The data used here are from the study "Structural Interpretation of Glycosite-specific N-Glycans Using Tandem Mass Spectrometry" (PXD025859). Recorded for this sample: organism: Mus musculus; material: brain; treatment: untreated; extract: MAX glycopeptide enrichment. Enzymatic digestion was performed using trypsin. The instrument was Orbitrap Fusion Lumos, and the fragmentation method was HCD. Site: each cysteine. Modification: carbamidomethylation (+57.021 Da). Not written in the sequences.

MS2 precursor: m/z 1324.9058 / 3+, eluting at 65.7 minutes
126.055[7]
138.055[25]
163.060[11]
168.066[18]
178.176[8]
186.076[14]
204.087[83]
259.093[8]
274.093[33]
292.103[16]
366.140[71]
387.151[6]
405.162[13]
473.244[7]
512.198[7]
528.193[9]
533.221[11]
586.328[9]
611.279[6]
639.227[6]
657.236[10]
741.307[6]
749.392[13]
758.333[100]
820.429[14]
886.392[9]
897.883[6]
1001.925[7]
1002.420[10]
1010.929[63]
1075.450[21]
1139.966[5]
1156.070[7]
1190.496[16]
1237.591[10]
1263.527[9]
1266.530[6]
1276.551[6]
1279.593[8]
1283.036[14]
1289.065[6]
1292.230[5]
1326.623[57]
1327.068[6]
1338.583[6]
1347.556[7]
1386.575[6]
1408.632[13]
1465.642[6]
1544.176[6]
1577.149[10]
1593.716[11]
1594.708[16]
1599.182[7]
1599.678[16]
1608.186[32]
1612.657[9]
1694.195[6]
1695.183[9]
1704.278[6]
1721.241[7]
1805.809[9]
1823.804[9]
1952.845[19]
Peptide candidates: {"LMEVLYASDEQEGQTEEPEAEEQAHDQQPQQQEE": "high"}
PTMs: none
Chemical formula: C163H246N44O70S
Share of listed intensity explained: 53%
Protein: Microtubule-associated protein RP/EB family member 2 (Mapre2, Q8R001)
Residues: 292-325
Organism: Mus musculus
Precursor neutral mass: 3971.696 Da
Termini: one end was not made by the enzyme
Marked peaks:
- y6, 758.333
- y17^2, 1010.929
- b28^2, 1608.186
- y18^2, 1075.450
- b17, 1952.845
- y20^2, 1190.496
- b28-NH3^2, 1599.678
- b14 iso1, 1594.708
- y22^2, 1283.036
- b7, 820.429
- y3, 405.162
- b12, 1408.632
- b6, 749.392
- b14, 1593.716
- y4, 533.221
- y27^2, 1577.149
- y17-NH3^2, 1002.420
- b16, 1823.804
- y28^2, 1612.657
- y7, 886.392
- b5, 586.328
- b16-H2O, 1805.809
- b11, 1279.593
- y2-H2O, 259.093
- y23^2, 1347.556
- b28-H2O^2, 1599.182
- b4, 473.244
- y17-H2O^2, 1001.925
- PQQQE internal, 611.279
- y3-H2O, 387.151
- b13, 1465.642
- y29^2, 1694.195
- y6-NH3, 741.307
- y10, 1266.530
- y15^2, 897.883
- y19^2, 1139.966